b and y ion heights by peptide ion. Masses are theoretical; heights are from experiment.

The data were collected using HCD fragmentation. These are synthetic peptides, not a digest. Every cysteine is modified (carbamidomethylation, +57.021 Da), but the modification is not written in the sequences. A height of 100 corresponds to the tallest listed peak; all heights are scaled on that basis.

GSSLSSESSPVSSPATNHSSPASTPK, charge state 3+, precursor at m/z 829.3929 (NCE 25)
m/z 145.061 | intensity 1 | annotation b2 / m/z 147.113 | intensity 1 | annotation y1 / m/z 173.110 | intensity 1 | annotation y3 2+ / m/z 232.093 | intensity 10 | annotation b3 / m/z 244.166 | intensity 12 | annotation y2 / m/z 345.177 | intensity 11 | annotation b4 / m/z 345.213 | intensity 2 | annotation y3 / m/z 432.209 | intensity 12 | annotation b5 / m/z 513.254 | intensity 1 | annotation y10 2+ / m/z 519.241 | intensity 5 | annotation b6
m/z 563.778 | intensity 1 | annotation y11 2+ / m/z 599.297 | intensity 1 | annotation y12 2+ / m/z 600.335 | intensity 6 | annotation y6 / m/z 647.823 | intensity 14 | annotation y13 2+ / m/z 687.367 | intensity 3 | annotation y7 / m/z 691.339 | intensity 10 | annotation y14 2+ / m/z 734.855 | intensity 18 | annotation y15 2+ / m/z 774.399 | intensity 4 | annotation y8 / m/z 784.389 | intensity 3 | annotation y16 2+ / m/z 822.348 | intensity 5 | annotation b9
m/z 832.916 | intensity 100 | annotation y17 2+ / m/z 876.432 | intensity 42 | annotation y18 2+ / m/z 911.458 | intensity 7 | annotation y9 / m/z 919.948 | intensity 60 | annotation y19 2+ / m/z 984.469 | intensity 23 | annotation y20 2+ / m/z 1018.469 | intensity 1 | annotation b11 / m/z 1025.501 | intensity 2 | annotation y10 / m/z 1027.967 | intensity 42 | annotation b22 2+ / m/z 1027.985 | intensity 42 | annotation y21 2+ / m/z 1071.483 | intensity 49 | annotation b23 2+
m/z 1071.501 | intensity 49 | annotation y22 2+ / m/z 1105.501 | intensity 1 | annotation b12 / m/z 1126.549 | intensity 1 | annotation y11 / m/z 1128.043 | intensity 2 | annotation y23 2+ / m/z 1171.559 | intensity 1 | annotation y24 2+ / m/z 1192.533 | intensity 1 | annotation b13 / m/z 1197.586 | intensity 1 | annotation y12 / m/z 1294.639 | intensity 8 | annotation y13 / m/z 1381.671 | intensity 2 | annotation y14 / m/z 1468.703 | intensity 2 | annotation y15
m/z 1664.824 | intensity 1 | annotation y17

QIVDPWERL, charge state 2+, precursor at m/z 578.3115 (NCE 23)
m/z 132.102 | intensity 2 | annotation y1 / m/z 242.150 | intensity 25 | annotation b2 / m/z 288.203 | intensity 5 | annotation y2 / m/z 302.166 | intensity 1 | annotation y4 2+ / m/z 341.218 | intensity 8 | annotation b3 / m/z 350.692 | intensity 44 | annotation y5 2+ / m/z 408.206 | intensity 21 | annotation y6 2+ / m/z 417.246 | intensity 6 | annotation y3 / m/z 456.245 | intensity 7 | annotation b4 / m/z 457.740 | intensity 10 | annotation y7 2+
m/z 512.764 | intensity 4 | annotation b8 2+ / m/z 514.282 | intensity 1 | annotation y8 2+ / m/z 603.325 | intensity 6 | annotation y4 / m/z 700.378 | intensity 100 | annotation y5 / m/z 815.405 | intensity 54 | annotation y6 / m/z 868.420 | intensity 1 | annotation b7 / m/z 914.473 | intensity 65 | annotation y7 / m/z 1027.557 | intensity 2 | annotation y8

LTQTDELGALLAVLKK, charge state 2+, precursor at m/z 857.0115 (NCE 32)
m/z 147.113 | intensity 12 | annotation y1 / m/z 215.139 | intensity 15 | annotation b2 / m/z 275.208 | intensity 22 | annotation y2 / m/z 343.198 | intensity 9 | annotation b3 / m/z 388.292 | intensity 32 | annotation y3 / m/z 444.245 | intensity 9 | annotation b4 / m/z 487.360 | intensity 22 | annotation y4 / m/z 558.397 | intensity 30 | annotation y5 / m/z 559.272 | intensity 10 | annotation b5 / m/z 671.481 | intensity 21 | annotation y6
m/z 685.916 | intensity 3 | annotation y13 2+ / m/z 688.315 | intensity 11 | annotation b6 / m/z 749.946 | intensity 12 | annotation y14 2+ / m/z 784.565 | intensity 22 | annotation y7 / m/z 855.603 | intensity 18 | annotation y8 / m/z 912.624 | intensity 100 | annotation y9 / m/z 929.457 | intensity 6 | annotation b9 / m/z 1025.708 | intensity 37 | annotation y10 / m/z 1042.542 | intensity 3 | annotation b10 / m/z 1154.751 | intensity 23 | annotation y11
m/z 1269.778 | intensity 32 | annotation y12 / m/z 1370.825 | intensity 36 | annotation y13 / m/z 1498.884 | intensity 2 | annotation y14

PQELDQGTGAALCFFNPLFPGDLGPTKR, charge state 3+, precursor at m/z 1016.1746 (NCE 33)
m/z 175.119 | intensity 9 | annotation y1 / m/z 226.119 | intensity 26 | annotation b2 / m/z 303.214 | intensity 2 | annotation y2 / m/z 336.214 | intensity 2 | annotation y6 2+ / m/z 355.161 | intensity 26 | annotation b3 / m/z 393.727 | intensity 1 | annotation y7 2+ / m/z 422.238 | intensity 1 | annotation y8 2+ / m/z 468.245 | intensity 14 | annotation b4 / m/z 470.764 | intensity 27 | annotation y9 2+ / m/z 501.314 | intensity 5 | annotation y4
m/z 544.298 | intensity 13 | annotation y10 2+ / m/z 558.336 | intensity 12 | annotation y5 / m/z 583.272 | intensity 20 | annotation b5 / m/z 600.840 | intensity 1 | annotation y11 2+ / m/z 649.367 | intensity 11 | annotation y12 2+ / m/z 671.420 | intensity 35 | annotation y6 / m/z 706.388 | intensity 2 | annotation y13 2+ / m/z 711.331 | intensity 9 | annotation b6 / m/z 768.352 | intensity 2 | annotation b7 / m/z 779.922 | intensity 1 | annotation y14 2+
m/z 786.447 | intensity 3 | annotation y7 / m/z 843.468 | intensity 7 | annotation y8 / m/z 869.400 | intensity 4 | annotation b8 / m/z 926.421 | intensity 4 | annotation b9 / m/z 933.472 | intensity 1 | annotation y16 2+ / m/z 940.521 | intensity 100 | annotation y9 / m/z 990.014 | intensity 1 | annotation y17 2+ / m/z 997.458 | intensity 8 | annotation b10 / m/z 1025.533 | intensity 1 | annotation y18 2+ / m/z 1068.496 | intensity 13 | annotation b11
m/z 1087.589 | intensity 29 | annotation y10 / m/z 1140.086 | intensity 1 | annotation y21 2+ / m/z 1168.596 | intensity 2 | annotation y22 2+ / m/z 1181.580 | intensity 10 | annotation b12 / m/z 1200.674 | intensity 8 | annotation y11 / m/z 1232.626 | intensity 2 | annotation y23 2+ / m/z 1290.139 | intensity 1 | annotation y24 2+ / m/z 1297.726 | intensity 43 | annotation y12 / m/z 1341.610 | intensity 5 | annotation b13 / m/z 1346.681 | intensity 1 | annotation y25 2+
m/z 1411.203 | intensity 1 | annotation y26 2+ / m/z 1411.769 | intensity 14 | annotation y13 / m/z 1488.679 | intensity 3 | annotation b14 / m/z 1558.838 | intensity 5 | annotation y14 / m/z 1635.747 | intensity 1 | annotation b15 / m/z 1705.906 | intensity 2 | annotation y15 / m/z 1749.790 | intensity 3 | annotation b16 / m/z 1865.937 | intensity 1 | annotation y16